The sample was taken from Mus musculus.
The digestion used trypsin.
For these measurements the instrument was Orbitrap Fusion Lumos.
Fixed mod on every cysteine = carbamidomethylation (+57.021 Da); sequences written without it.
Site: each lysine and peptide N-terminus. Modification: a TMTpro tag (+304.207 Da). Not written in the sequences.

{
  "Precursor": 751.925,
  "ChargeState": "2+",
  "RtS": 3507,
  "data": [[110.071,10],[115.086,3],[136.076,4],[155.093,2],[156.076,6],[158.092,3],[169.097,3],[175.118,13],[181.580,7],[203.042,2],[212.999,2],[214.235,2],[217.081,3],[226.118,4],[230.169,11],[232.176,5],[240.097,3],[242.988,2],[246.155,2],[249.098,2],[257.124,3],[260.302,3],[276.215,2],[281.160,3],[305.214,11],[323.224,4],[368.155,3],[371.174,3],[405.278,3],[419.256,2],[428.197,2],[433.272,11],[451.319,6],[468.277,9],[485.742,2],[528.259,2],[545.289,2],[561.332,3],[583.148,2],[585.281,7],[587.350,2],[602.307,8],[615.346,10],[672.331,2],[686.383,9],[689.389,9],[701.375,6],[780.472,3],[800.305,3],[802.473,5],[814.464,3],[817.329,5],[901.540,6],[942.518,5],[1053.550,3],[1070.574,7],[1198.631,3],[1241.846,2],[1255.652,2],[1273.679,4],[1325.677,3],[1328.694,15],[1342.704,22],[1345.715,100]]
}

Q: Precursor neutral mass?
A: By the relation M = (m/z − 1.00728) × 2, M is 1501.835 Da.

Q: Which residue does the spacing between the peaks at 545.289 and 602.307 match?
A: The observed gap, 57.018, agrees with the residue mass of glycine (G), 57.021.

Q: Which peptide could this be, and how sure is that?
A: QQQLVGPAMAR
Chance of being right: 99%
Other contenders: none close

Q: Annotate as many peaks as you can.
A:
| m/z | ion |
|---|---|
| 158.092 | y1-NH3 |
| 175.118 | y1 |
| 226.118 | GPA internal |
| 246.155 | y2 |
| 305.214 | cleaved tag |
| 371.174 | PAMA internal |
| 405.278 | a1 |
| 433.272 | b1 |
| 528.259 | y5-NH3 |
| 545.289 | y5 |
| 561.332 | b2 |
| 585.281 | y6-NH3 |
| 602.307 | y6 |
| 689.389 | b3 |
| 701.375 | y7 |
| 802.473 | b4 |
| 814.464 | y8 |
| 901.540 | b5 |
| 942.518 | y9 |
| 1053.550 | y10-NH3 |
| 1070.574 | y10 |

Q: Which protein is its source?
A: EMILIN-1 (Emilin1, Q99K41), residues 338 to 348.

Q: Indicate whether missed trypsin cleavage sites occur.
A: No site was missed.

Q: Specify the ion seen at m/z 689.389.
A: Ion: b3. m/z: 689.389. Corresponds to the first 3 residues (QQQ), charge 1+.

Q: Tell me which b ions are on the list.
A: b1, b2, b3, b4 and b5.